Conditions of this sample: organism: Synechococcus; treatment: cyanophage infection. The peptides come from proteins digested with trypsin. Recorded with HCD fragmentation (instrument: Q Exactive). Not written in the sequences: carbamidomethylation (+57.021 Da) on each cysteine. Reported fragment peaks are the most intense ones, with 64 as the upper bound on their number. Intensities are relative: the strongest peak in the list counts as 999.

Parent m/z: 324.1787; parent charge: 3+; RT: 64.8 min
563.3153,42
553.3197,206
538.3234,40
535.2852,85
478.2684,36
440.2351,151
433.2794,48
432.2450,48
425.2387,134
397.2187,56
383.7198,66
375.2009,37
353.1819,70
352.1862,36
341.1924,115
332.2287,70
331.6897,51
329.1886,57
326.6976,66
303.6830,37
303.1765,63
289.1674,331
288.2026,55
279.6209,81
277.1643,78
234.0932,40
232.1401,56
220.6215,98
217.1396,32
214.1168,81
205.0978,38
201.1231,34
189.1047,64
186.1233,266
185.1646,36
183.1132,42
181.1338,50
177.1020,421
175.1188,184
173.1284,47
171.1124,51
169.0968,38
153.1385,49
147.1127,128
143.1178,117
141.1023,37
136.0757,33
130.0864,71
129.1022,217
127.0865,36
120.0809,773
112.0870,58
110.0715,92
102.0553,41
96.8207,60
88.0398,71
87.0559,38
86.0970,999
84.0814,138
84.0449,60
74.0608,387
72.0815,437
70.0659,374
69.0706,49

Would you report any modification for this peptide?
No, nothing to report.

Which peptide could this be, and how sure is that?
GFNVIHQR
Assignment confidence: 99%

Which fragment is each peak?
- immonium V, 72.08
- immonium Q-17, 84.04
- immonium L/I, 86.10
- immonium N, 87.06
- immonium H, 110.07
- immonium R-17, 112.09
- immonium F, 120.08
- y1, 175.12
- a2, 177.10
- NV-28 internal, 186.12
- b2, 205.10
- NV internal, 214.12
- y3^2, 220.62
- y4^2, 277.16
- y2, 303.18
- y5^2, 326.70
- y6-17^2, 375.20
- y6^2, 383.72
- y3, 440.24
- y4, 553.32